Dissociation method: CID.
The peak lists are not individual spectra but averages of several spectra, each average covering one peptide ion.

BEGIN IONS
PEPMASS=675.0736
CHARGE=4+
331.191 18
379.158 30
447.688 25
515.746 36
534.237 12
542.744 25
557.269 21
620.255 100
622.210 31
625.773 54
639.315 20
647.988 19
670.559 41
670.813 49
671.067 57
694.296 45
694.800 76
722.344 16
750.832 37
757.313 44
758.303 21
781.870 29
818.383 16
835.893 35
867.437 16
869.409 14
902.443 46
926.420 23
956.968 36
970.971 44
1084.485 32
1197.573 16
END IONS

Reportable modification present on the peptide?
No, nothing to report.

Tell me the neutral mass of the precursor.
Computed: 2696.265 Da. Method: (m/z − 1.00728) × 4.

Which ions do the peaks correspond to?
620.255 = y6, 757.313 = y7, 379.158 = y7(2+), 447.688 = y8(2+), 625.773 = y12(2+), 694.296 = y13(2+), 750.832 = y14(2+), 835.893 = y16(2+), 639.315 = b6, 869.409 = b8, 926.420 = b9, 1084.485 = b11, 542.744 = b11(2+), 1197.573 = b12, 781.870 = b15(2+), 902.443 = b18(2+), 970.971 = b19(2+), 722.344 = b21(3+), 534.237 = b11-17(2+), 670.559 = precursor-18(4+), 670.813 = precursor-17(4+), 671.067 = precursor-17(4+) M+1, 694.800 = y13(2+) M+1

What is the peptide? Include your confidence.
AQRPGETEGTGLLHDAVAHHSDDGAR, 0.99

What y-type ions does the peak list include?
y6, y7, y8, y12, y13, y14 and y16.

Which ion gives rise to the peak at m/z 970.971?
At m/z 970.971 the ion is b19(2+), which denotes the first 19 residues (AQRPGETEGTGLLHDAVAH), charge 2+.

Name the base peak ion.
The peak at m/z 620.255 is assigned to y6, which represents the last 6 residues (SDDGAR), charge 1+.